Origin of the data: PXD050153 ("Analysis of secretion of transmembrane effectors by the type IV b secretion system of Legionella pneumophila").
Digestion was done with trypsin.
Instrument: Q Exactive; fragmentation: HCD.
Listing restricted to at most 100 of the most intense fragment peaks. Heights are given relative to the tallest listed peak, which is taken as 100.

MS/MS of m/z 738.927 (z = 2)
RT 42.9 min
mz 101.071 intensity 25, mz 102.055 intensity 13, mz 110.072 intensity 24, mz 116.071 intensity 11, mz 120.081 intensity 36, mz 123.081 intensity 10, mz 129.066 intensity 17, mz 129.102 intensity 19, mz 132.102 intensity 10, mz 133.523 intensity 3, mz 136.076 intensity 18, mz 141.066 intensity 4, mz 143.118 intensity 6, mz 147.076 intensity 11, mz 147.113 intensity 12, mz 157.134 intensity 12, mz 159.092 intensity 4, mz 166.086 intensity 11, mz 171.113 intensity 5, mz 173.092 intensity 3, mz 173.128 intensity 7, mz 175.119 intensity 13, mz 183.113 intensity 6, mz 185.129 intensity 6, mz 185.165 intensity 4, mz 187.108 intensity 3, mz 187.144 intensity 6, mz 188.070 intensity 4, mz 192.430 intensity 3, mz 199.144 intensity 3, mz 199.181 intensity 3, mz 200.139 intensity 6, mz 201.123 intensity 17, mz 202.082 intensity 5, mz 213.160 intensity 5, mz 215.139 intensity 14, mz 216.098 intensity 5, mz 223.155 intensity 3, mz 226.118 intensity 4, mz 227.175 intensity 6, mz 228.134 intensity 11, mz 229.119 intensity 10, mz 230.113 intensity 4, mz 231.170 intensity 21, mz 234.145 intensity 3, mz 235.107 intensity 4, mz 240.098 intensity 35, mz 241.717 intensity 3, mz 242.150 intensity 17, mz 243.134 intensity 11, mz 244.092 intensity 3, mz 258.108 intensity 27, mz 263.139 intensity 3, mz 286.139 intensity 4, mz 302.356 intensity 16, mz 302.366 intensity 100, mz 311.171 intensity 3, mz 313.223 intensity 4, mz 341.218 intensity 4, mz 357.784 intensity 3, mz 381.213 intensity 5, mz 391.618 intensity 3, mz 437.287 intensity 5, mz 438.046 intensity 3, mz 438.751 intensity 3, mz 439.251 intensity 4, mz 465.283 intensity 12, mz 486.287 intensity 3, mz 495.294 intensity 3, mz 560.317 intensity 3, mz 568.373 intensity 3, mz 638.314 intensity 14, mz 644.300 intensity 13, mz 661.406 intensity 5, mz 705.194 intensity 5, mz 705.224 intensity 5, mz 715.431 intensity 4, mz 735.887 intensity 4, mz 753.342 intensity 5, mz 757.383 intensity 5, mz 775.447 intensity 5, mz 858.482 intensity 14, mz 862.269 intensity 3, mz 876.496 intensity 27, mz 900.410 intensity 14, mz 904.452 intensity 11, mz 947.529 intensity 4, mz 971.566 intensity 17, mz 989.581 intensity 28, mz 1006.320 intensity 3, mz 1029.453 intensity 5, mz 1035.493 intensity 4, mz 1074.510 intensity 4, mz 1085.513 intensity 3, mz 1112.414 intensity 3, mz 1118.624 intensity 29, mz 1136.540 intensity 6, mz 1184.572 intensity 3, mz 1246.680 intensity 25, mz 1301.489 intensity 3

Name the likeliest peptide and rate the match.
LTIHPVNTIEQVL (0.99)

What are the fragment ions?
immonium Q (101.071), immonium E (102.055), immonium H (110.072), y1 (132.102), a2 (187.144), y2-H2O (213.160), b2 (215.139), y2 (231.170), PVN internal (311.171), y3-H2O (341.218), a4 (437.287), b8++ (438.751), b8++ isotope (439.251), b4 (465.283), b9-H2O++ (486.287), b9++ (495.294), b6 (661.406), b7 (775.447), b8-H2O (858.482), b8 (876.496), b9-H2O (971.566), b9 (989.581), b10 (1118.624), b11 (1246.680)

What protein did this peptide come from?
Lon protease (lon, A0A128JGR0), residues 767 to 779.

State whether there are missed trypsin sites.
Zero missed sites.